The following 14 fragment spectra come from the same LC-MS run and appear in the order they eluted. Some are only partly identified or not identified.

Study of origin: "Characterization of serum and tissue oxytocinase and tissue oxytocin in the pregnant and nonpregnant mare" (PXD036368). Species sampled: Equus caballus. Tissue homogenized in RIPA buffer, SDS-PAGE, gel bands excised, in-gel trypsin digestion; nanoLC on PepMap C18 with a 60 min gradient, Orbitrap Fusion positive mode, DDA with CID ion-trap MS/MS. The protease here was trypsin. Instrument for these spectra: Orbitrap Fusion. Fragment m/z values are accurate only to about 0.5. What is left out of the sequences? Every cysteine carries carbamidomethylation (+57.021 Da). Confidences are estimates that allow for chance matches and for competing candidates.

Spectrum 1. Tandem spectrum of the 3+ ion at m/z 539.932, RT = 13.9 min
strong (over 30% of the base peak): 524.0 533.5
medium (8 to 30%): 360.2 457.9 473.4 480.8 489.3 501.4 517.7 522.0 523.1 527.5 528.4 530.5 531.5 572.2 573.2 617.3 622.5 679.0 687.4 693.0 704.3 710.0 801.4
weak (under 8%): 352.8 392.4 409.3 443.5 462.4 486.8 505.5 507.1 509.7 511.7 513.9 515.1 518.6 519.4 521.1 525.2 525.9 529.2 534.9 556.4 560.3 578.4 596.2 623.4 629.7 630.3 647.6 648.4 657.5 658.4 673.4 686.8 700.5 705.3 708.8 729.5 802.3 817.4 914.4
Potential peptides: {"TNQEVTQISQEGQR": "very high, 99%"}
Taxon: Equus caballus
Assignments: y9^2+ at 524.0 | y6 at 704.3 | b9^2+ at 501.4 | b8^2+ at 457.9 | b5 at 572.2 | b7 at 801.4 | y3 at 360.2 | y5 at 617.3 | y4 at 489.3 | y12-18^2+ at 693.0 | y8^2+ at 473.4 | y7^2+ at 409.3 | y6 isotope at 705.3 | b8 at 914.4 | y7 at 817.4 | b7 isotope at 802.3 | b6 at 673.4

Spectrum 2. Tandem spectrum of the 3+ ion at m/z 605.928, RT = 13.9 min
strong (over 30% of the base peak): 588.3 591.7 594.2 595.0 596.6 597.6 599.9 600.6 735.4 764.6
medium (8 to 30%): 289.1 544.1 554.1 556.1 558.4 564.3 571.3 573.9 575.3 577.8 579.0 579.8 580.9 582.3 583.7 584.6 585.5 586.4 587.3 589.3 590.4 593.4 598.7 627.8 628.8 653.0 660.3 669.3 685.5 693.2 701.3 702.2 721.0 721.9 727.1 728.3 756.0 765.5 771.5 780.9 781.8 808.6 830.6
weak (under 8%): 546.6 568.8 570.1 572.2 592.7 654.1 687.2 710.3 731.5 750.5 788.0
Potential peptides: {"CQSWSSM(ox)TPHWHQK": "very high, 98%"}
Taxon: Equus caballus
Assignments: y12^2+ at 764.6 | parent-18^3+ at 599.9 | y5 at 735.4 | y9^2+ at 584.6 | y11^2+ at 721.0 | y10^2+ at 627.8 | b2 at 289.1 | b12^2+ at 771.5

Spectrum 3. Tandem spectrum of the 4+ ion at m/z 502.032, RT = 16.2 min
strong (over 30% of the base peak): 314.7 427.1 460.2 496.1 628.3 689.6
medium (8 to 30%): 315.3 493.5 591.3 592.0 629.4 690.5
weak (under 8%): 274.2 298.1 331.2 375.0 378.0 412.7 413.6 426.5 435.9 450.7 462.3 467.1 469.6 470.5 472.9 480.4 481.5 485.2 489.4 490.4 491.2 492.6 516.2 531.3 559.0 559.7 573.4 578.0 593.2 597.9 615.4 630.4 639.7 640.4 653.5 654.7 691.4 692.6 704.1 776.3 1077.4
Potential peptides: {"TAKPTKPAASDLPVPAEGVR": "high, 90%"}
Taxon: Equus caballus
Assignments: b14^2+ at 689.6 | b13^3+ at 427.1 | y4 at 460.2 | y6 at 628.3 | b12^2+ at 591.3 | y6 isotope at 629.4 | b15^3+ at 492.6 | b16^3+ at 516.2 | y5 at 531.3 | b17^3+ at 559.0 | y3 at 331.2

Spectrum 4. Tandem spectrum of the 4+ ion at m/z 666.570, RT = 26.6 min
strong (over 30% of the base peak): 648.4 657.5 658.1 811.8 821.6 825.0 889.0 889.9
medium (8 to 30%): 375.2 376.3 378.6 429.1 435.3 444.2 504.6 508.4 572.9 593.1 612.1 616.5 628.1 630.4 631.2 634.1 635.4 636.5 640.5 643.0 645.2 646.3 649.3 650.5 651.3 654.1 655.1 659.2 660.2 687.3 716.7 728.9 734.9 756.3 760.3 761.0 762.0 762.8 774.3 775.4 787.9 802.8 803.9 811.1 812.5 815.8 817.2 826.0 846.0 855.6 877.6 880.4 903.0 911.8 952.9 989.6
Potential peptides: {"KM(ox)ADPQSIQESQNLSM(ox)FLANHNK": "high, 90%"}
Taxon: Equus caballus
Assignments: y15^2+ at 889.0 | y14^2+ at 825.0 | b10^2+ at 572.9 | y13^2+ at 760.3 | b7 at 774.3 | b9^2+ at 508.4 | b4-18 or b8^2+ at 444.2 | b6 at 687.3 | b11^2+ at 616.5

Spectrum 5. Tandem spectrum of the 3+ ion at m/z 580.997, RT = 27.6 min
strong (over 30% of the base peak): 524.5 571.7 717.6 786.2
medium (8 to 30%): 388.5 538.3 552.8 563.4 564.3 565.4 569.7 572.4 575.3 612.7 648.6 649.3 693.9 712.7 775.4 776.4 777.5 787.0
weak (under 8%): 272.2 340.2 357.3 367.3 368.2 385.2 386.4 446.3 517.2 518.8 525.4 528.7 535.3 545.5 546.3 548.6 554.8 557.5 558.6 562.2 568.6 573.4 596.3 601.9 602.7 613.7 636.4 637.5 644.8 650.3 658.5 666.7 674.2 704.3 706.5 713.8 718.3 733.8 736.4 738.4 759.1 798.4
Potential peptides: {"AVFQANQENIPILKR": "high, 90%"}
Taxon: Equus caballus
Assignments: y13^3+ at 524.5 | y13^2+ at 786.2 | y11^2+ at 648.6 | y12^2+ at 712.7 | parent-18^3+ at 575.3 | y10^2+ at 612.7 | b5 at 517.2 | b4 at 446.3

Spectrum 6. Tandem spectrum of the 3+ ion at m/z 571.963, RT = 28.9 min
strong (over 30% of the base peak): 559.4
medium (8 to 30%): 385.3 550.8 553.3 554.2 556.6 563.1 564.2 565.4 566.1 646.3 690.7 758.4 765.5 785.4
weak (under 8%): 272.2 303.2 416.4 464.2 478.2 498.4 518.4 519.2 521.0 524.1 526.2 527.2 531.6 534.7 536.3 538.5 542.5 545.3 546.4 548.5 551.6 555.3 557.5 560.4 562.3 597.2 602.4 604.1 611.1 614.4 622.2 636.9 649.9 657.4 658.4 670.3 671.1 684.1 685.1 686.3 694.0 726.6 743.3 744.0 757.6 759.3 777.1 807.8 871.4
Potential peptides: {"VEVERDNLLDDLQR": "high, 90%"}
Taxon: Equus caballus
Assignments: parent-18^3+ at 566.1 | y5 at 646.3 | y3 at 416.4 | y2 at 303.2

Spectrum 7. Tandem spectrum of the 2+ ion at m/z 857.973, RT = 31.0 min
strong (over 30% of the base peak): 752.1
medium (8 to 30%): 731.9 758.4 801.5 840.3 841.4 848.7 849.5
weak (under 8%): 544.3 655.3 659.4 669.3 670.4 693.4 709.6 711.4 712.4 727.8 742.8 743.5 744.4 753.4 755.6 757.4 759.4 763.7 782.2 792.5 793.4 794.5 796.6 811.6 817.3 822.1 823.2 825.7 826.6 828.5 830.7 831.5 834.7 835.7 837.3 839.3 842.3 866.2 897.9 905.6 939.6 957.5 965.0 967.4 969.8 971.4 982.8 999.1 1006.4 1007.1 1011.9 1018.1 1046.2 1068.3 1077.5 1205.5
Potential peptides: {"LVPTVQATFPENAVTK": "high, 90%"}
Taxon: Equus caballus
Assignments: y14^2+ at 752.1 | parent-18^2+ at 848.7 | y7 at 758.4 | y15^2+ at 801.5 | y11 at 1205.5 | b9 at 957.5 | y7 isotope at 759.4 | y10 at 1077.5 | y9 at 1006.4 | b9-18 at 939.6

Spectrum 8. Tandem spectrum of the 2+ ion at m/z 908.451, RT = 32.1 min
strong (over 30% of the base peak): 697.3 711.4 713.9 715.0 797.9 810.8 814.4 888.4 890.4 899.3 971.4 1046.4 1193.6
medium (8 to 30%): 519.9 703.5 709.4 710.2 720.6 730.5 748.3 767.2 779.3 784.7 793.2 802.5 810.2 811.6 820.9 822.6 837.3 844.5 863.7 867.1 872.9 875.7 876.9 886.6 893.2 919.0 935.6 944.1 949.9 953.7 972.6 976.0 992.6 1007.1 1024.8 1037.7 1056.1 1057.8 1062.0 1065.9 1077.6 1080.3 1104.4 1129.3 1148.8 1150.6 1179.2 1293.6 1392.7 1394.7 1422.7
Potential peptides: {"YSATTVFGANTPIVSCK": "high, 90%"}
Taxon: Equus caballus
Assignments: y13^2+ at 697.3 | y11 at 1193.6 | parent-18^2+ at 899.3 | y10 at 1046.4 | y6 at 703.5 | b14 at 1422.7

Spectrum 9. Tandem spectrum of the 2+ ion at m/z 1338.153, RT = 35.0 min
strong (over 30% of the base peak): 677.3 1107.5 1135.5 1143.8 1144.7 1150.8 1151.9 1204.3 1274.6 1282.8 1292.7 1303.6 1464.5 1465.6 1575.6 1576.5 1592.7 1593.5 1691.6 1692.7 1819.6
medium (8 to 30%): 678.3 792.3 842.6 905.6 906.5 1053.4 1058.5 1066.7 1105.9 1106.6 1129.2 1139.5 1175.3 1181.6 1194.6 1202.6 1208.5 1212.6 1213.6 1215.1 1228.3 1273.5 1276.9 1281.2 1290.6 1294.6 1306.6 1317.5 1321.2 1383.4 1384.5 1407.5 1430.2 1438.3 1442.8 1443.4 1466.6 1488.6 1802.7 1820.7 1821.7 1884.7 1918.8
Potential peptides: {"IGVGGGAASSVQVQGDNASDLDFGAVQR": "high, 90%"}
Taxon: Equus caballus
Assignments: y12 at 1292.7 | y14 at 1464.5 | y6 at 677.3 | y10 at 1107.5 | y17 at 1819.6 | y14 isotope at 1465.6 | y16 at 1691.6 | y16 isotope at 1692.7 | y15 isotope at 1593.5 | y15 at 1592.7 | y13 at 1407.5 | y17 isotope at 1820.7 | y7 at 792.3 | y8 at 905.6 | b14-17 or y25-18^2+ at 1194.6 | y6 isotope at 678.3 | y24^2+ at 1175.3 | y8 isotope at 906.5 | y17-17 at 1802.7 | y18 at 1918.8

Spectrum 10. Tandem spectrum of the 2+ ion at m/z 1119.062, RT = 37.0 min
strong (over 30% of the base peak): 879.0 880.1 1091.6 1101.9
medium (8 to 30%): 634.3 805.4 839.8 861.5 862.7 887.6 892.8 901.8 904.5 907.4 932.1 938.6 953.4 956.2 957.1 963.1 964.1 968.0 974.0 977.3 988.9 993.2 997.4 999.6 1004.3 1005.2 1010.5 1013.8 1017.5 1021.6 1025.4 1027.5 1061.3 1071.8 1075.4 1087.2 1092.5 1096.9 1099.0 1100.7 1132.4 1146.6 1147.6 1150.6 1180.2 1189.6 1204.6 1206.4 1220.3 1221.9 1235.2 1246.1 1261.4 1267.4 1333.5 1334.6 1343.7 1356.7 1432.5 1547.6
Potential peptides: {"LGEYNIEVVEGNEQFINAAK": "low, 60%"}
Assignments: y16-18^2+ at 879.0 | y10 at 1091.6 | b9 at 1017.5 | y14 at 1547.6 | b10 at 1146.6 | b9-18 at 999.6 | b10 isotope at 1147.6 | y10 isotope at 1092.5

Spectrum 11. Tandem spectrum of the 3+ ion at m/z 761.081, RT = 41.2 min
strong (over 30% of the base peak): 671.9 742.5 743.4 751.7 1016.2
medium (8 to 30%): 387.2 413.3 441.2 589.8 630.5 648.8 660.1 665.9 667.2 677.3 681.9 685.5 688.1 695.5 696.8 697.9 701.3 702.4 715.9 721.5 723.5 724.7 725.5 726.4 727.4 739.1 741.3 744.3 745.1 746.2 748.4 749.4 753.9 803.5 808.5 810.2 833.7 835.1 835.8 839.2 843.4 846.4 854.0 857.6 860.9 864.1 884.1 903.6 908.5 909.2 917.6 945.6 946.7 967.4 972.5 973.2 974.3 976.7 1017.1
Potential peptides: {"SYSQSILLDLTDNKLQTTLK": "high, 90%"}
Taxon: Equus caballus
Assignments: y18^2+ at 1016.2 | y13^2+ at 751.7 | y8 at 945.6 | y14^2+ at 808.5 | y8 isotope at 946.7 | y16^2+ at 908.5 | b15^2+ at 846.4 | y17^2+ at 972.5 | y12^2+ at 695.5

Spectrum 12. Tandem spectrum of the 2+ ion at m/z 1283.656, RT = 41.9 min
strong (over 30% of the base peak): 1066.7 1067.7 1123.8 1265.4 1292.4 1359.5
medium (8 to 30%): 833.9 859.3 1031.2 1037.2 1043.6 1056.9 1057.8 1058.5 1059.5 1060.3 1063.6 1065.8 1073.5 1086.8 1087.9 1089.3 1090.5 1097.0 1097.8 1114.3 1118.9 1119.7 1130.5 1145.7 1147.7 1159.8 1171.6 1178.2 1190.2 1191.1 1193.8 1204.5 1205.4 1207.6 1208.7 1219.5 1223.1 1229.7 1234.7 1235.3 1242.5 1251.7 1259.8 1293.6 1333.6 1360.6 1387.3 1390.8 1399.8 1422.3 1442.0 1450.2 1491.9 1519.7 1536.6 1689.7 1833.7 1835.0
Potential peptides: {"SAYALGGLGSGLCPDKETLLDLSTK": "high, 90%"}
Taxon: Equus caballus
Assignments: y12 at 1359.5 | y20^2+ at 1031.2 | y10 at 1147.7 | y12 isotope at 1360.6 | y13 at 1519.7 | b10-18 at 859.3 | y15 at 1689.7 | b13 at 1207.6 | y10-17 at 1130.5

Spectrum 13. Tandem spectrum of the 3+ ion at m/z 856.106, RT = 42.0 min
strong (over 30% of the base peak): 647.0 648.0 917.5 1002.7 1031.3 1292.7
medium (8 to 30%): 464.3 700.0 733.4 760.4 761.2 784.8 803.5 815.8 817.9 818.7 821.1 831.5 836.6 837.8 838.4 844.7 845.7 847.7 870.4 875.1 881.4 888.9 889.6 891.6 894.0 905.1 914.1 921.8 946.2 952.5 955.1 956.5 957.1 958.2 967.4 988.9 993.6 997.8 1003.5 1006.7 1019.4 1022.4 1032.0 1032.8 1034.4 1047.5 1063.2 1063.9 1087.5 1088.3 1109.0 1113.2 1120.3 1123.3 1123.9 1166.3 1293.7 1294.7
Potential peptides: {"SAYALGGLGSGLCPDKETLLDLSTK": "very high, 99%"}
Taxon: Equus caballus
Assignments: y20^2+ at 1031.3 | y17^2+ at 917.5 | y19^2+ or b20^2+ at 1002.7 | y15^2+ at 845.7 | y22^2+ at 1123.3 | y13^2+ at 760.4 | y21^2+ at 1087.5 | b8 at 733.4 | y16^2+ at 888.9 | y9 at 1019.4 | b12 at 1047.5 | b19^2+ at 946.2

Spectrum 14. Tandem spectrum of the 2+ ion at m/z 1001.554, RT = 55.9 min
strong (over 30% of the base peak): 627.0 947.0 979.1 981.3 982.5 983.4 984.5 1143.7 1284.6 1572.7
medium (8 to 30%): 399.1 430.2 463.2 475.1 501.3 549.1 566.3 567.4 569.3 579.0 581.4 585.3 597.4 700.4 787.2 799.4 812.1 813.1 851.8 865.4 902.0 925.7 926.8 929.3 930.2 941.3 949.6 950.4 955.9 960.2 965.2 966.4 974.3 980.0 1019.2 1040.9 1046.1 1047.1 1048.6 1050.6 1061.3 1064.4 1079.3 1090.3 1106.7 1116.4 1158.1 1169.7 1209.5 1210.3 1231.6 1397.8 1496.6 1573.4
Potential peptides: {"SIFSAVLDELKVAQAPWK": "high, 90%"}
Taxon: Equus caballus
Assignments: b15 at 1572.7 | y11 at 1284.6 | y4 at 501.3 | y9 at 1040.9 | y10 at 1169.7 | y7 at 799.4 | y3 at 430.2 | y10^2+ at 585.3 | y12 at 1397.8 | y6 or b7-18 at 700.4 | y13 at 1496.6